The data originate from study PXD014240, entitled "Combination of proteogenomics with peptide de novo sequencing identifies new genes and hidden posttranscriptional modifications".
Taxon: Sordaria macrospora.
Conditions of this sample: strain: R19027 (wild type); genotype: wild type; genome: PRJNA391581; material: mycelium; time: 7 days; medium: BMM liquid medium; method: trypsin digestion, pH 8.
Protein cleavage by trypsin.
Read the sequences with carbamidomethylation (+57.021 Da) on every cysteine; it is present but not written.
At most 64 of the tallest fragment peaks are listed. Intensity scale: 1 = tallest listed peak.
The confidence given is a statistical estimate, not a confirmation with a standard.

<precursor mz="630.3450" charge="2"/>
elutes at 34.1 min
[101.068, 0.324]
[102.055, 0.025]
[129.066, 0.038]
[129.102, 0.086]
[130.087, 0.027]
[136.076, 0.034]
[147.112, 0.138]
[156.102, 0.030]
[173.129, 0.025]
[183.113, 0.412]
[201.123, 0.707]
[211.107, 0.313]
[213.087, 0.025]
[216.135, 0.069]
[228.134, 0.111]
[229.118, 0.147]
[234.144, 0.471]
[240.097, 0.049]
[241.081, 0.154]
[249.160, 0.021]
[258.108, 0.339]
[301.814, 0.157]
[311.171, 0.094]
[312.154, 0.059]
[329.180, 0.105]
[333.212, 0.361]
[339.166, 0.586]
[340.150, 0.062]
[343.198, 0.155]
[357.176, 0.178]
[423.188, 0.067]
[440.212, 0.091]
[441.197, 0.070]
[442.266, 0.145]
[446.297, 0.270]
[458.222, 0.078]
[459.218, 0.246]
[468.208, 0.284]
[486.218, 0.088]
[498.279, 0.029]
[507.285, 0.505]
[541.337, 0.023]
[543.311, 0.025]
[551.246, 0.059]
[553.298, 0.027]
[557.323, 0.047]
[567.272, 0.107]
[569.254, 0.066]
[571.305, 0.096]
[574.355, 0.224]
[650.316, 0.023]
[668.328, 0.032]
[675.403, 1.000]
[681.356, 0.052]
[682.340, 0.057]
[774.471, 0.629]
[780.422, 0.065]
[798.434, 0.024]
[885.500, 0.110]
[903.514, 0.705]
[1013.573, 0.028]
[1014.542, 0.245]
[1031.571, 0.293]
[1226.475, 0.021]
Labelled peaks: 147.11 -> y(1) +K, 234.14 -> y(2) +S, 333.21 -> y(3) +V, 446.30 -> y(4) +I, 574.36 -> y(5) +Q, 675.40 -> y(6) +T, 774.47 -> y(7) +V, 903.51 -> y(8) +E, 1031.57 -> y(9) +Q, 229.12 -> b(2) +EV, 357.18 -> b(3) +Q, 486.22 -> b(4) +E, 129.10 -> y(1)-H2O, 130.09 -> y(1)-NH3, 216.14 -> y(2)-H2O, 557.32 -> y(5)-NH3, 885.50 -> y(8)-H2O, 1014.54 -> y(9)-NH3, 507.29 -> y(9)-H2O 2+, 211.11 -> b(2)-H2O, 339.17 -> b(3)-H2O, 340.15 -> b(3)-NH3, 468.21 -> b(4)-H2O, 567.27 -> b(5)-H2O, 668.33 -> b(6)-H2O, 102.06 -> a(1), 201.12 -> a(2), 329.18 -> a(3), 458.22 -> a(4), 228.13 -> internal-VQ, 240.10 -> internal-QE-H2O, 258.11 -> internal-QE, 343.20 -> internal-TQI, 442.27 -> internal-VTQI
Likeliest peptide: EVQEVTQIVSK (near certain)
Precursor error: -1.1 ppm
Share of listed intensity explained: 78%
Cleavages seen: 9 of 10
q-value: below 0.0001
Protein: Replication protein A subunit (SMACR_03113, A0A8S9A2D6)